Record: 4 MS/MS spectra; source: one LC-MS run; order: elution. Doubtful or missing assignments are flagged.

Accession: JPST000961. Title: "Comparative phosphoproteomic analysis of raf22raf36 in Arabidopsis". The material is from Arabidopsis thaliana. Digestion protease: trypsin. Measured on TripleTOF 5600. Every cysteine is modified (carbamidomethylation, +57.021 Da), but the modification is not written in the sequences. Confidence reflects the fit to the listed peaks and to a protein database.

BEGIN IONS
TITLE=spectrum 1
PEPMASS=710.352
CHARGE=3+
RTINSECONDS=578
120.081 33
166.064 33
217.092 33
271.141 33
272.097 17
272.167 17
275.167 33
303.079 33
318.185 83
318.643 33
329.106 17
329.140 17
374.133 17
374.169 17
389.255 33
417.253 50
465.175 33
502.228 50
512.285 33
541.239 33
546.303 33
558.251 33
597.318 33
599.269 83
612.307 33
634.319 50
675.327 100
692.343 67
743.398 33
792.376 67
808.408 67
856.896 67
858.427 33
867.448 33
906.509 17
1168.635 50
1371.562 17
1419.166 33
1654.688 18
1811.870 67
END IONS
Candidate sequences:
1) FGIVEGLM(ox)TTVHS(ph)ITATQK - possible, 40%
2) FGIVEGLM(ox)TTVHSIT(ph)ATQK - unlikely, 20%
3) FGIVEGLM(ox)TTVHSITAT(ph)QK - unlikely, 20%
4) FGIVEGLM(ox)TT(ph)VHSITATQK - unlikely, 5%
The fragments leave the site open.
Neutral mass: 2128.034 Da
Identified fragments for the leading candidate: 275.167 y2; 792.376 y14^2; 856.896 y15^2; 1811.870 y16; 318.185 b3; 417.253 b4; 546.303 b5; 1168.635 y11-H3PO4; 743.398 y14-H3PO4^2; 389.255 a4; 120.081 Imm-F

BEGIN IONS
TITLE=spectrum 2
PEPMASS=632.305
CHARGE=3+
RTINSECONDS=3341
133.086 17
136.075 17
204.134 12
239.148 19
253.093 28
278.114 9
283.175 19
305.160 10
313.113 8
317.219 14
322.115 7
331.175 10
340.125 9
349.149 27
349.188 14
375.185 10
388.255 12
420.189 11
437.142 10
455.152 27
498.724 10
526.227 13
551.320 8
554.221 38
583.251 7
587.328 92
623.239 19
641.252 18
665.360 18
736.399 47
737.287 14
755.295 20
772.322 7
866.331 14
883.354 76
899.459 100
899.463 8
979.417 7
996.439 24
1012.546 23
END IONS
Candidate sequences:
1) DHSDVSNQLYANYAIGK - confident, 99%
Neutral mass: 1893.893 Da
Identified fragments: 204.134 y2; 317.219 y3; 388.255 y4; 551.320 y5; 665.360 y6; 736.399 y7; 899.463 y8; 1012.546 y9; 253.093 b2; 340.125 b3; 455.152 b4; 554.221 b5; 641.252 b6; 755.295 b7; 883.354 b8; 996.439 b9; 498.724 b9^2; 322.115 b3-H2O; 437.142 b4-H2O; 623.239 b6-H2O; 737.287 b7-H2O; 866.331 b8-NH3; 979.417 b9-NH3; 526.227 a5; 278.114 int(NY); 349.149 int(YAN); 420.189 int(ANYA); 136.075 Imm-Y

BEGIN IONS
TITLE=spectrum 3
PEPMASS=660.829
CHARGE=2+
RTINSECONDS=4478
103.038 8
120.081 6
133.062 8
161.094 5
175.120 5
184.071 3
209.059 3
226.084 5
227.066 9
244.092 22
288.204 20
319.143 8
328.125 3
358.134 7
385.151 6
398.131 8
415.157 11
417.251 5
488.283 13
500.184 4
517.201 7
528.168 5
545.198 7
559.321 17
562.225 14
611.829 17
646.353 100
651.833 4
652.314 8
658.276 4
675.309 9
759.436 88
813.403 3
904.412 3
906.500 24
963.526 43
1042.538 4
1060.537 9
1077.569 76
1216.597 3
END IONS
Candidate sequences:
1) DQNGFISAAELR - confident, 99%
Neutral mass: 1319.643 Da
Identified fragments: 175.120 y1; 288.204 y2; 417.251 y3; 488.283 y4; 559.321 y5; 646.353 y6; 759.436 y7; 906.500 y8; 963.526 y9; 1077.569 y10; 244.092 b2; 358.134 b3; 415.157 b4; 562.225 b5; 675.309 b6; 904.412 b9; 1060.537 y10-NH3; 226.084 b2-H2O; 227.066 b2-NH3; 398.131 b4-NH3; 545.198 b5-NH3; 658.276 b6-NH3; 651.833 p-H2O^2; 652.314 p-NH3^2; 319.143 int(NGF); 120.081 Imm-F

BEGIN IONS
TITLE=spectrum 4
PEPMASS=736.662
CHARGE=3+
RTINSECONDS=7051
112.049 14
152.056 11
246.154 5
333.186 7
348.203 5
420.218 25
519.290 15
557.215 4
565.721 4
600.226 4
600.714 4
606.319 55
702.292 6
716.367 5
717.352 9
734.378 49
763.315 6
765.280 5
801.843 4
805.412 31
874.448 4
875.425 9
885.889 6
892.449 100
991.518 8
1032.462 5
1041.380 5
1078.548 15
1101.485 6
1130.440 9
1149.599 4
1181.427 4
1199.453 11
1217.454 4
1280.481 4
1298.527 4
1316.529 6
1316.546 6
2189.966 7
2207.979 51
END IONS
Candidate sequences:
1) GNNGDVHS(ph)PTASVSAQSVSSAR - confident, 99%
Neutral mass: 2206.964 Da
Identified fragments: 246.154 y2; 333.186 y3; 420.218 y4; 519.290 y5; 606.319 y6; 734.378 y7; 805.412 y8; 892.449 y9; 991.518 y10; 1078.548 y11; 1149.599 y12; 1130.440 b11; 565.721 b11^2; 1217.454 b12; 1316.529 b13; 702.292 b14^2; 801.843 b16^2; 716.367 y7-H2O; 717.352 y7-NH3; 874.448 y9-H2O; 875.425 y9-NH3; 763.315 b8-H3PO4; 1041.380 b10-H2O; 1032.462 b11-H3PO4; 1199.453 b12-H2O; 600.226 b12-H2O^2; 600.714 b12-NH3^2; 1298.527 b13-H2O; 885.889 b18-H2O^2; 2207.979 p